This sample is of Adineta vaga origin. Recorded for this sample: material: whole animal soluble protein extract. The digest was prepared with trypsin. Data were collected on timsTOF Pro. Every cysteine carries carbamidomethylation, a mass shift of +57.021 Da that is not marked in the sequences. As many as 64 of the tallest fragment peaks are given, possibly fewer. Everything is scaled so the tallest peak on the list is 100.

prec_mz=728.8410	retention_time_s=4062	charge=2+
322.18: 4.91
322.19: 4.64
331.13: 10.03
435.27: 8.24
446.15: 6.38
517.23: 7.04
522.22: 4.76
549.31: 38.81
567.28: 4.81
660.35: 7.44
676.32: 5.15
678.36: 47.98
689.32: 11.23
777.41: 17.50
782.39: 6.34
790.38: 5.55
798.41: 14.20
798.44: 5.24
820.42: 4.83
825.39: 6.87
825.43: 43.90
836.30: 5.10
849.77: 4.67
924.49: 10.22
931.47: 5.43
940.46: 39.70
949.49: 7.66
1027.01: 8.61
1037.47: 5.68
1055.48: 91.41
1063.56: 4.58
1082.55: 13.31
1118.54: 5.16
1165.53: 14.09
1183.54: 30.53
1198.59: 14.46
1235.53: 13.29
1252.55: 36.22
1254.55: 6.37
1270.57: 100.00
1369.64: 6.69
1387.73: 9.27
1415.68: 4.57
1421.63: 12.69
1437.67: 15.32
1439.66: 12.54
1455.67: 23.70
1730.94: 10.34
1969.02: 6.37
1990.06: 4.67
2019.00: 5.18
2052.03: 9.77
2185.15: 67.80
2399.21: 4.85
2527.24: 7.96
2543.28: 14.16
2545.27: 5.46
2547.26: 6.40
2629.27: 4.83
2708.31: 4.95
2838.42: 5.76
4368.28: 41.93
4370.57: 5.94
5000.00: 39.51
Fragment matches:
322.19: y2 +FR
435.27: y3 +L
549.31: y4 +N
678.36: y5 +E
825.43: y6 +F
940.46: y7 +D
1055.48: y8 +D
1369.64: y11 +TGR
517.23: b5
660.35: y5-H2O
1037.47: y8-H2O
676.32: y11-H2O²⁺
Top hit: STGRDDFENLFR (confident, 99%)
Modifications: none
Molecular formula: C62H93N19O22
Theoretical neutral mass: 1455.6743 Da
Backbone bonds with an ion: 8 of 11
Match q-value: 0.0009
Neutral mass: 1455.667 Da
Stretches of unproven order: T2-R4, F11-R12